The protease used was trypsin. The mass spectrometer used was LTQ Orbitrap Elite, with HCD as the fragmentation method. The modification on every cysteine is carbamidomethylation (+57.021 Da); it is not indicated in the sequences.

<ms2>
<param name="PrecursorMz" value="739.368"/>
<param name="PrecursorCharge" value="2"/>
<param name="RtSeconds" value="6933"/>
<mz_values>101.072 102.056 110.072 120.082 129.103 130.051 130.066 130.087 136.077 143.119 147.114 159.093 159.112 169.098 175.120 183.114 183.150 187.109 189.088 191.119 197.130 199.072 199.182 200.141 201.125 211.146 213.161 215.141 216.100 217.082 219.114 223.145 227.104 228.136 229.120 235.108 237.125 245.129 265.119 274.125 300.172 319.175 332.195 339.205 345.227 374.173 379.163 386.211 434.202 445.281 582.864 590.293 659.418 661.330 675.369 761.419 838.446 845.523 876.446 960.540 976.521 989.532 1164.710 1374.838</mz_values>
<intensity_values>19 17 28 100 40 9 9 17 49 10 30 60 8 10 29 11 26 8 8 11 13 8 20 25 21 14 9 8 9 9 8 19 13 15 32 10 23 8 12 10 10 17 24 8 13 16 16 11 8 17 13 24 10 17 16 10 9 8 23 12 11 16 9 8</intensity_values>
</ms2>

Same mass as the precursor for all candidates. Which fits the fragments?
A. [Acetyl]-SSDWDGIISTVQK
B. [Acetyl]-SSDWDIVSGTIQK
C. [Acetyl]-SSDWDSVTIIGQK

Option C. Matched b and y ion counts: 5 for A, 5 for B and 8 for C.

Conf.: 0.99
Fragment annotation: imm. W 159.093, y1-H2O 129.103, y1 147.114, y3 332.195, imm. Q 101.072, a1 102.056, y1-NH3 130.087, y4 445.281, y9 960.540, y6 659.418, b2 217.082, b1 130.051, y8 845.523, a2 189.088, b2-H2O 199.072
Probable second peptide in the scan: AFPLQTNLEEIHGGSPYGAGTFAGVDGSR, charge 4, m/z 737.86; its peaks: y1 175.120, b2 219.114, y3 319.175, y4 434.202, y6 590.293, y7 661.330